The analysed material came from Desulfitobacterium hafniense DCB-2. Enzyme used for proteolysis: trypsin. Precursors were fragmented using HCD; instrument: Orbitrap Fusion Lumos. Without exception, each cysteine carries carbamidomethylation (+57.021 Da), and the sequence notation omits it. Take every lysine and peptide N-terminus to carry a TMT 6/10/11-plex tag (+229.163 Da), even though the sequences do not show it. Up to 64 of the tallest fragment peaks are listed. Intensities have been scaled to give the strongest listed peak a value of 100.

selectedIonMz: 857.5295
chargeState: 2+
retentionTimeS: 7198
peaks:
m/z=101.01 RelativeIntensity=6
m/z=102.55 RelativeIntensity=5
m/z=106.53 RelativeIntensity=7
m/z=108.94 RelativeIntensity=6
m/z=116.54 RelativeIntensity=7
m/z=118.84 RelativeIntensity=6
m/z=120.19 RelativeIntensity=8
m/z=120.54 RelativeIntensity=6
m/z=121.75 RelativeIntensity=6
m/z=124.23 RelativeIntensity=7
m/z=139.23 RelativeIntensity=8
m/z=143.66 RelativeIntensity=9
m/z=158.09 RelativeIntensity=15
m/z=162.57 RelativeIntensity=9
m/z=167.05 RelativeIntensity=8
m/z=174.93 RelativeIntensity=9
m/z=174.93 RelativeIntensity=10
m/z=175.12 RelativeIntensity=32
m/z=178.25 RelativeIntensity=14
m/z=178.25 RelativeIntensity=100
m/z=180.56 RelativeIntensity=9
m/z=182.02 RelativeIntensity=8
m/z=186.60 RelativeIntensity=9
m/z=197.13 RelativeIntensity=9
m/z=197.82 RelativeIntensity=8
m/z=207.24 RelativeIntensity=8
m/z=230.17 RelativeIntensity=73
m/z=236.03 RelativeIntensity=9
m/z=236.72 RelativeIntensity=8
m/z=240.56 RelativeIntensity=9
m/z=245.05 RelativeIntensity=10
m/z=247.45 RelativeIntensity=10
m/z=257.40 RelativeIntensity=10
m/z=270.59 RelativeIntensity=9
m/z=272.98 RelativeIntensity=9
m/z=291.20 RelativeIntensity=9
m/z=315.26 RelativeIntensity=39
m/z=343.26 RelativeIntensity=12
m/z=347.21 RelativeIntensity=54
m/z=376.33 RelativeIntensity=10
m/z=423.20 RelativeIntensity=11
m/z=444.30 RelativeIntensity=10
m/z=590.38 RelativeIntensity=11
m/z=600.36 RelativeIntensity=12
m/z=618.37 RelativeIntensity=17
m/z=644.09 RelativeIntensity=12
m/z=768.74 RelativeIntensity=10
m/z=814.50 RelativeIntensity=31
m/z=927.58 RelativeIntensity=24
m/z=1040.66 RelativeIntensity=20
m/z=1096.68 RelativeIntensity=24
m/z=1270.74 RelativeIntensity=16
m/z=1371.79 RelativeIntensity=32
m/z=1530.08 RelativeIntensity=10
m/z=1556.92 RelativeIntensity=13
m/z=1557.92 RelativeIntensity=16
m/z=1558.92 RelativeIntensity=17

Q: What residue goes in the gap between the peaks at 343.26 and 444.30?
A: Gap 101.04: threonine (T), residue mass 101.05.

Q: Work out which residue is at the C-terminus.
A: The residue is arginine (R).

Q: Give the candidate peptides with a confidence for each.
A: ITSSPVLLVLDATR (secure)

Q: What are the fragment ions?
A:
175.12 y1
347.21 y3
1096.68 y10
1270.74 y12
1371.79 y13
343.26 b1
444.30 b2
618.37 b4
814.50 b6
927.58 b7
1040.66 b8
158.09 y1-17
600.36 b4-18
315.26 a1
590.38 a4
230.17 cleaved tag

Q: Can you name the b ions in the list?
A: b1, b2, b4, b6, b7 and b8.

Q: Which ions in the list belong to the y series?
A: y1, y3, y10, y12 and y13.

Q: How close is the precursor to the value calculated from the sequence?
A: The deviation from the calculated m/z of 857.5192 is +12.0 ppm.

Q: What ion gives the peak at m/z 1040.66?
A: The ion b8 accounts for m/z 1040.66: the first 8 residues (ITSSPVLL), charge 1+.